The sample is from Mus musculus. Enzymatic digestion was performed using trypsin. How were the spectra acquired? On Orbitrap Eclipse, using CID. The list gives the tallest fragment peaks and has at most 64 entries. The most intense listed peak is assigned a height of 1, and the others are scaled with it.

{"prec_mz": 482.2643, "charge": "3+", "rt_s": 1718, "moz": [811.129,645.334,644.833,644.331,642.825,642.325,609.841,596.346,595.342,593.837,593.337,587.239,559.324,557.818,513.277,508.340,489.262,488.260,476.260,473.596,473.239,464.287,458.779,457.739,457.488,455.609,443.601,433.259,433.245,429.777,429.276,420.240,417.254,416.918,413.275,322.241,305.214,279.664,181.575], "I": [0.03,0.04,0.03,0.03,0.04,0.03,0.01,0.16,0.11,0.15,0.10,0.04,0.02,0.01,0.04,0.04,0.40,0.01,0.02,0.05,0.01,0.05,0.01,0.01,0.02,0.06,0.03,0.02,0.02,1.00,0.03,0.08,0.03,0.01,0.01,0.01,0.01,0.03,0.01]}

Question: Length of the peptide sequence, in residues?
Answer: 7 amino acid residues.

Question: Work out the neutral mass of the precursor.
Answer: Neutral mass = 3 × (m/z − 1.00728) = 1443.771 Da.

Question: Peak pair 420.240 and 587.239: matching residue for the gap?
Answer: Here the gap is 166.999, a match for serine (S) with phosphorylation with its residue mass of 166.998.

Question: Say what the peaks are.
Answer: {"y5 2+": 429.777, "b2-H3PO4": 489.262, "b1": 420.240, "y6-H3PO4 2+": 464.287, "y6 2+": 513.277, "b2": 587.239, "y2": 508.340, "p-H2O 3+": 476.260, "cleaved tag": 305.214}

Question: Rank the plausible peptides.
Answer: [+304.2071]-DS[+79.9663]PPRGK[+304.2071] (90%)

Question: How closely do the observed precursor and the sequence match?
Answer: By calculation the m/z is 482.2650, which means an error of -1.5 ppm.

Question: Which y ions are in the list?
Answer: y2, y5 and y6.

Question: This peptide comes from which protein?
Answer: E3 ubiquitin-protein ligase RBBP6 (Rbbp6, P97868), residues 1500 to 1506.

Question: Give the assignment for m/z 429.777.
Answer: At m/z 429.777: y5 2+, corresponding to the last 5 residues (PPRGK), charge 2+.